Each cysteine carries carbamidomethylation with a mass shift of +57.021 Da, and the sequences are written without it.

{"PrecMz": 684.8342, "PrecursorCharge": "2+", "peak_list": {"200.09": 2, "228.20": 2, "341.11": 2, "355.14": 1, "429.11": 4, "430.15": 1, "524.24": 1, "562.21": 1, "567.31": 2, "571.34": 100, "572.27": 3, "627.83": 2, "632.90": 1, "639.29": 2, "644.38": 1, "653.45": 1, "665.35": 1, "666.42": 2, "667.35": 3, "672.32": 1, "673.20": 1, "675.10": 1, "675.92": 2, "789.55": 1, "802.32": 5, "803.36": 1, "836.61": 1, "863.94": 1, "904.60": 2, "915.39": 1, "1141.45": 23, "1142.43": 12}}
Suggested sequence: NLPEIYDMFAR
Probability: 99%
Close rivals: nothing close
PTMs: none; Calculated monoisotopic mass: 1367.6544 Da; Order not shown by the fragments: N1-L2, P3-I5, M8-R11
Explained peaks:
mz,ion
524.24,y4
639.29,y5
802.32,y6
1141.45,y9
571.34,y9²⁺
567.31,b5
803.36,y6+i
1142.43,y9+i

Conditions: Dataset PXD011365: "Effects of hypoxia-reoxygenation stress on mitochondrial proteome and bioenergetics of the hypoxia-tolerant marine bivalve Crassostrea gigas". Source species: Magallana gigas. Conditions of this sample: material: gill mitochondria; extract: phosphoprotein-enriched mitochondrial proteins. The protein sample was treated with trypsin for digestion. Fragment masses are of low resolution, good to about 0.5 m/z.